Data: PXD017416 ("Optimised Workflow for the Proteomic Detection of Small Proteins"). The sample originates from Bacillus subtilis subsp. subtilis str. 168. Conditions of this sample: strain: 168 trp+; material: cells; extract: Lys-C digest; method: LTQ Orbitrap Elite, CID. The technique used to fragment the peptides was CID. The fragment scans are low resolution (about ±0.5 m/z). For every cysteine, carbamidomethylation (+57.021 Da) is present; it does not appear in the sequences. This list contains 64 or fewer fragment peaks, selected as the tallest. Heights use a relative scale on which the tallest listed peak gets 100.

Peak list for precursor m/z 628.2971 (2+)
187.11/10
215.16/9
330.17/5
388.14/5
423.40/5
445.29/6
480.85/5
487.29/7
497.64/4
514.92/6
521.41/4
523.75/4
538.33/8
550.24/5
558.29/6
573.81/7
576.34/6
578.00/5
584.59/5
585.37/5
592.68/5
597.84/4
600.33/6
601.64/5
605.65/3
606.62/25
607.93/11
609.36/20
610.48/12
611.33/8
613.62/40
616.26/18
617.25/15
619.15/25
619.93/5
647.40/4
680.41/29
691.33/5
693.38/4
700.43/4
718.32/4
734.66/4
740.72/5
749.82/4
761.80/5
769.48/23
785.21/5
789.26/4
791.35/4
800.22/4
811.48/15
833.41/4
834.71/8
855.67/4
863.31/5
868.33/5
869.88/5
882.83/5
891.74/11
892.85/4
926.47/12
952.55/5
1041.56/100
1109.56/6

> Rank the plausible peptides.
1) TLDDMAADYIK [99%]

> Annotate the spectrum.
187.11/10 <a2+>
215.16/9 <b2+>
330.17/5 <b3+>
388.14/5 <?>
423.40/5 <y3+>
445.29/6 <b4+>
480.85/5 <?>
487.29/7 <?>
497.64/4 <?>
514.92/6 <?>
521.41/4 <?>
523.75/4 <?>
538.33/8 <y4+>
550.24/5 <?>
558.29/6 <b5-H2O+>
573.81/7 <?>
576.34/6 <b5+>
578.00/5 <?>
584.59/5 <?>
585.37/5 <?>
592.68/5 <?>
597.84/4 <?>
600.33/6 <?>
601.64/5 <?>
605.65/3 <?>
606.62/25 <?>
607.93/11 <?>
609.36/20 <y5+>
610.48/12 <?>
611.33/8 <?>
613.62/40 <?>
616.26/18 <?>
617.25/15 <?>
619.15/25 <p-H2O++>
619.93/5 <?>
647.40/4 <b6+>
680.41/29 <y6+>
691.33/5 <?>
693.38/4 <?>
700.43/4 <b7-H2O+>
718.32/4 <b7+>
734.66/4 <?>
740.72/5 <?>
749.82/4 <?>
761.80/5 <?>
769.48/23 <?>
785.21/5 <?>
789.26/4 <?>
791.35/4 <?>
800.22/4 <?>
811.48/15 <y7+>
833.41/4 <b8+>
834.71/8 <?>
855.67/4 <?>
863.31/5 <?>
868.33/5 <?>
869.88/5 <?>
882.83/5 <?>
891.74/11 <?>
892.85/4 <?>
926.47/12 <y8+>
952.55/5 <?>
1041.56/100 <y9+>
1109.56/6 <b10+>

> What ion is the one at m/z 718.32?
The signal at m/z 718.32 is annotated b7+: the first 7 residues (TLDDMAA), charge 1+.

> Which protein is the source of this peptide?
Dimodular nonribosomal peptide synthase (dhbF, P45745), residues 2174 to 2184.